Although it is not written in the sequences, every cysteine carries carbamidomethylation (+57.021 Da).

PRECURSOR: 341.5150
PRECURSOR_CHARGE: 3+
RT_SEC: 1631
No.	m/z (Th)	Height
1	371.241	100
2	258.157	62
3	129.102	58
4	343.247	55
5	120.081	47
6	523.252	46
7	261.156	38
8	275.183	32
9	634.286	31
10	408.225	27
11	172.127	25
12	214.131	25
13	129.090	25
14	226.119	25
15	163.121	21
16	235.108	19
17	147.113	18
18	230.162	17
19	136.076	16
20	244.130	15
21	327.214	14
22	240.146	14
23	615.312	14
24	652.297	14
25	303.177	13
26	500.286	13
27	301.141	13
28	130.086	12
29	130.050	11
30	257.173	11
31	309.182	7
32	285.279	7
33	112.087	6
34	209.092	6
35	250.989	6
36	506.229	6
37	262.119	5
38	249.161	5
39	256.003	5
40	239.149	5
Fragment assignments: y1 147.113; y2 261.156; y3 408.225; y4 523.252; y5 652.297; b2 258.157; b3 371.241; b4 500.286; b5 615.312; y1-H2O 129.102; y1-NH3 130.086; y2-NH3 244.130; y4-NH3 506.229; y5-H2O 634.286; b2-H2O 240.146; a2 230.162; a3 343.247; int FN 262.119; imm(R-NH3) 112.087; imm(F) 120.081
ID: RTIEDFNK (prob. 99%)
Modified residues: none
Molecular formula: C44H71N13O15
Theoretical neutral mass: 1021.5193 Da
Precursor error: +3.8 ppm
Share of listed intensity explained: 67%
Backbone bonds with an ion: 6 of 7
Taxon: Homo sapiens
Measured neutral mass: 1021.523 Da
Order not shown by the fragments: R1-T2

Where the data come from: Taxonomy: Homo sapiens. Proteolysis: trypsin. Fragmentation: HCD.